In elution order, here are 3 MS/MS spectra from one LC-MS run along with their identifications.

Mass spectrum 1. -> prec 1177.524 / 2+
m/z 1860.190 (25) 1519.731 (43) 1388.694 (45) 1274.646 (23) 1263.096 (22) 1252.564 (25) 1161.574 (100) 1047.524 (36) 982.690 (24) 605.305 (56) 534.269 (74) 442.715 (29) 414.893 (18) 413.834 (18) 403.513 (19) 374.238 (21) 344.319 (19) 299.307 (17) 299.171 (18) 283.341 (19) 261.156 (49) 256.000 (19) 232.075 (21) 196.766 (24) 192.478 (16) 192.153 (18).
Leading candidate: EGIC[+57.0215]GSC[+57.0215]AMNINGGNTLAC[+57.0215]LNK (strong, 90%)
Molecular formula: C92H156N30O34S4
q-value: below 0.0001
Observed mass: 2353.033 Da
Residues the ladder does not order: E1-A8, G13-L17, N21-K22
Labelled peaks: 261.16 [y2] | 374.24 [y3] | 534.27 [y4] | 605.31 [y5] | 1047.52 [y10] | 1161.57 [y11] | 1274.65 [y12] | 1388.69 [y13] | 1519.73 [y14] | 232.08 [internal-C[+57.0215]A]

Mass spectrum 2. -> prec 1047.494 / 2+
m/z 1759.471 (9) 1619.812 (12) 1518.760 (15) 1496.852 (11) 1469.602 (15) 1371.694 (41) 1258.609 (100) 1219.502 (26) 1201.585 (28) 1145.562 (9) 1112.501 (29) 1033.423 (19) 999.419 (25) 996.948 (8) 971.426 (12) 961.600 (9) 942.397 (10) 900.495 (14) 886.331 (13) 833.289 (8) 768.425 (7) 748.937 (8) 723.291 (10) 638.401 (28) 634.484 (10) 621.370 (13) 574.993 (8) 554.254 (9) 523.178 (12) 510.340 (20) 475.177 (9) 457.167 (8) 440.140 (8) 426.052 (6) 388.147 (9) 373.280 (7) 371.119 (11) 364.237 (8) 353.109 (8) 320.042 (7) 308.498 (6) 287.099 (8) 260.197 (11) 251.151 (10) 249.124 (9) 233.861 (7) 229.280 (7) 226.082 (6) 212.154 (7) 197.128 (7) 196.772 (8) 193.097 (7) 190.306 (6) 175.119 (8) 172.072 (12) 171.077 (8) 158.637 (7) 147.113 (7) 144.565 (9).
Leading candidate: STNGDTFLGGEDFDQHLLK (very strong, 99%)
Molecular formula: C91H136N24O33
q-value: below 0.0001
Observed mass: 2092.973 Da
Residues the ladder does not order: S1-D5, G10-D12, F13-D14
Labelled peaks: 147.11 [y1] | 260.20 [y2] | 373.28 [y3] | 510.34 [y4] | 638.40 [y5] | 900.50 [y7] | 1201.59 [y10] | 1258.61 [y11] | 1371.69 [y12] | 1518.76 [y13] | 1619.81 [y14] | 475.18 [b5] | 723.29 [b7] | 621.37 [y5-NH3] | 171.08 [b2-H2O] | 457.17 [b5-H2O] | 172.07 [internal-NG] | 249.12 [internal-TF] | 251.15 [internal-HL] | 287.10 [internal-NGD] | 364.24 [internal-HLL] | 388.15 [internal-TNGD]

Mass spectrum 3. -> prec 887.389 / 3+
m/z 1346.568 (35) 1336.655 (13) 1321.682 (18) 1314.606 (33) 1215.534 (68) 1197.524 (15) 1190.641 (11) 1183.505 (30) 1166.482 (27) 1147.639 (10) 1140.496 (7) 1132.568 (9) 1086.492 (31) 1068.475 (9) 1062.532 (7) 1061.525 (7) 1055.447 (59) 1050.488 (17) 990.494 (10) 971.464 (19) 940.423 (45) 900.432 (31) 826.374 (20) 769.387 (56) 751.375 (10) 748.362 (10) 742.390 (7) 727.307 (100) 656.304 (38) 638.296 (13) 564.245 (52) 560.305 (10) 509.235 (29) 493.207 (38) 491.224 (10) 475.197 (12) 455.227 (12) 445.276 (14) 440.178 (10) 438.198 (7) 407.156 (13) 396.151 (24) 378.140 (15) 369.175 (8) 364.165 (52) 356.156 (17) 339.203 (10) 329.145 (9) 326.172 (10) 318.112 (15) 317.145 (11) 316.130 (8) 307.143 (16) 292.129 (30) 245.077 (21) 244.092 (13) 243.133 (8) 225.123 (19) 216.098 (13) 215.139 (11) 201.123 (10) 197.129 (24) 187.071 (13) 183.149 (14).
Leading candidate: EEHLFLMADEVYQDNVYAEGC[+57.0215]K (very strong, 99%)
Molecular formula: C116H170N28O40S2
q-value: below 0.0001
Observed mass: 2659.145 Da
Residues the ladder does not order: E1-H3, C21-K22
Labelled peaks: 307.14 [y2] | 364.17 [y3] | 493.21 [y4] | 564.25 [y5] | 727.31 [y6] | 826.37 [y7] | 940.42 [y8] | 1055.45 [y9] | 1183.51 [y10] | 1346.57 [y11] | 396.15 [b3] | 509.24 [b4] | 656.30 [b5] | 769.39 [b6] | 900.43 [b7] | 971.46 [b8] | 1086.49 [b9] | 1215.53 [b10] | 1314.61 [b11] | 475.20 [y4-H2O] | 1166.48 [y10-NH3] | 378.14 [b3-H2O] | 491.22 [b4-H2O] | 638.30 [b5-H2O] | 751.38 [b6-H2O] | 1068.48 [b9-H2O] | 1197.52 [b10-H2O] | 1140.50 [b19-NH3^2] | 187.07 [internal-AD] | 216.10 [internal-QD-CO] | 244.09 [internal-QD] | 245.08 [internal-DE] | 292.13 [internal-YQ] | 318.11 [internal-MAD] | 329.15 [internal-DNV] | 407.16 [internal-YQD]

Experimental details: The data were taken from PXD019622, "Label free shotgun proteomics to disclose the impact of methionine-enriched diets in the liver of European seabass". Source species: Dicentrarchus labrax. Sample details: material: liver; time: 85 days of feeding. enzyme=trypsin. The instrument in this experiment was Q Exactive.